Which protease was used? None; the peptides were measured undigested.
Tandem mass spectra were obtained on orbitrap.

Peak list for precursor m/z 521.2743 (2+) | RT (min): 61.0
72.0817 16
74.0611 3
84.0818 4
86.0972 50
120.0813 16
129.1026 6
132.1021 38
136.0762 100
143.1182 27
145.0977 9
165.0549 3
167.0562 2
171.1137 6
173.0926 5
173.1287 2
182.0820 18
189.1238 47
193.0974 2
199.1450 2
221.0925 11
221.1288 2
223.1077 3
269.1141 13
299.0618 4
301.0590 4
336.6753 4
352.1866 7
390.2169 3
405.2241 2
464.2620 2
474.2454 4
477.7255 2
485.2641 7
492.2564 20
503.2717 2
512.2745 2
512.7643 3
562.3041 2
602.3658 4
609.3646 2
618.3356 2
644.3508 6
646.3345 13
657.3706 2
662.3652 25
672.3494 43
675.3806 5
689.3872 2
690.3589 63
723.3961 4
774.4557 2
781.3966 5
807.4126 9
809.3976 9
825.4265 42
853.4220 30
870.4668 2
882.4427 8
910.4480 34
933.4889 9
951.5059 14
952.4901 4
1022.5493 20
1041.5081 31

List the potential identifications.
* RTFSPTYGL (very high, 98%)

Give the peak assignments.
{"136.0762": "immonium Y", "690.3589": "b6", "86.0972": "immonium L/I", "189.1238": "y2", "672.3494": "b6-H2O", "825.4265": "a7", "132.1021": "y1", "910.4480": "b8", "853.4220": "b7", "662.3652": "a6", "492.2564": "b4", "120.0813": "immonium F", "221.0925": "int YG", "882.4427": "a8", "352.1866": "y3", "171.1137": "y2-H2O", "474.2454": "b4-H2O", "336.6753": "b6-H2O 2+", "512.7643": "precursor-NH3 2+", "74.0611": "immonium T", "193.0974": "int YG-CO", "405.2241": "b3", "464.2620": "a4"}

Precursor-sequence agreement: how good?
The calculated m/z is 521.2718, so the error is +4.7 ppm.

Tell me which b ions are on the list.
b3, b4, b6, b7 and b8.

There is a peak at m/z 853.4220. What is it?
m/z 853.4220 is identified as b7, representing the first 7 residues (RTFSPTY), charge 1+.

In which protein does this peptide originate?
Synemin (SYNM, O15061), residues 426 to 434.